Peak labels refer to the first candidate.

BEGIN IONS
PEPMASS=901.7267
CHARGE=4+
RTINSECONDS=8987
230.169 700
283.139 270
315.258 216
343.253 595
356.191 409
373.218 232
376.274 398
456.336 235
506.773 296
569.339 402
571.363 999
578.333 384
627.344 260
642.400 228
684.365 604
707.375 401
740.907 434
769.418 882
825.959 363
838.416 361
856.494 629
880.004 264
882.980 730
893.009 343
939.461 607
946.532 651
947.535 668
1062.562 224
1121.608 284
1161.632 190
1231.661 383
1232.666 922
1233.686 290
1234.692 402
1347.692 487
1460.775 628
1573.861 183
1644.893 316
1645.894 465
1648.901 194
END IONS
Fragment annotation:
m/z 376.274: y1
m/z 578.333: y3
m/z 707.375: y4
m/z 838.416: y5
m/z 939.461: y6
m/z 506.773: b6^2
m/z 627.344: b8^2
m/z 684.365: b9^2
m/z 740.907: b10^2
m/z 769.418: b11^2
m/z 825.959: b12^2
m/z 882.980: b13^2
m/z 283.139: int(NPA)
m/z 356.191: int(LQN)
m/z 230.169: cleaved tag
Potential peptides:
1. [TMT6plex]-FQEHLQLQNLGINPANIGFSTLTMESDK[TMT6plex] - probable
Precursor error: -0.9 ppm
Source protein: Clathrin heavy chain (CLTC, A0ABI7Z5T9)
Protein's organism: Felis catus
Precursor neutral mass: 3602.878 Da
Residues whose order the peaks leave open: F1-Q6, L7-Q8, P14-L22, S26-D27

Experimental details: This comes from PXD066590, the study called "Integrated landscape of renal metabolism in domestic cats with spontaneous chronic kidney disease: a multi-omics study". The material is from Felis catus. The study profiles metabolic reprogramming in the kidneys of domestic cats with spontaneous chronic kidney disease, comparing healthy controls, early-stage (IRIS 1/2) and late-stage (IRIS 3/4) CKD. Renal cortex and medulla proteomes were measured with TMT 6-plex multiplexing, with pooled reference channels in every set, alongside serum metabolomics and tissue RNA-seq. Sample conditions: material: kidney cortex. Proteins were subjected to digestion with trypsin. Acquisition was done on Orbitrap Fusion Lumos.